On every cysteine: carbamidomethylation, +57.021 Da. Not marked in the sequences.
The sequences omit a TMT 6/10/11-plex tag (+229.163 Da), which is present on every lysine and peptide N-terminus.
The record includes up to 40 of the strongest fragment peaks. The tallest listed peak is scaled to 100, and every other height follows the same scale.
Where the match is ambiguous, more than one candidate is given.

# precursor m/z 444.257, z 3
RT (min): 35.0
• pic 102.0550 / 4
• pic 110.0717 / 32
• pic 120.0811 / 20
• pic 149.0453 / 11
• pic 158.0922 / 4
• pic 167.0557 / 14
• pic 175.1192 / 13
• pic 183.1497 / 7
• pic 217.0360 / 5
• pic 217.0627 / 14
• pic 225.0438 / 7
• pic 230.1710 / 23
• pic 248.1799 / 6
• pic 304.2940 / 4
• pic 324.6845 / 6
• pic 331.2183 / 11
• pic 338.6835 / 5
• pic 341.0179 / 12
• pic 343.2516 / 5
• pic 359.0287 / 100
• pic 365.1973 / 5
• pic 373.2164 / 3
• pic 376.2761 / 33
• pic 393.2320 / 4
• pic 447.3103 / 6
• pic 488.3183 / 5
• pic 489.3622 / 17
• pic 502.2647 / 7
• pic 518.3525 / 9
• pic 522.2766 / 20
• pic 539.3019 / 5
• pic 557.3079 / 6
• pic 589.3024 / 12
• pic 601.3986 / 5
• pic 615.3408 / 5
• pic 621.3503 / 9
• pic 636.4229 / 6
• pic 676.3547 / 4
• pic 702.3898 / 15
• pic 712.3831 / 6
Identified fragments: cleaved tag (230.1710) | b4 (702.3898) | y1 (175.1192) | a1 (331.2183) | imm. E (102.0550) | y1-NH3 (158.0922)
Putative peptide: EELTLNNIR [0.65] / LQEENSILR [0.10] / none of these [0.25]
Measured neutral mass: 1329.749 Da

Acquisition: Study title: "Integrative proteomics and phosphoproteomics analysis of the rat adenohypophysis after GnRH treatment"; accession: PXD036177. Sample origin: Rattus norvegicus. Conditions of this sample: material: adenohypophysis; multiplexed conditions: negative control and GnRH (gonadorelin) treated. Protease used: trypsin. MS instrument: Q Exactive HF | fragmentation: HCD.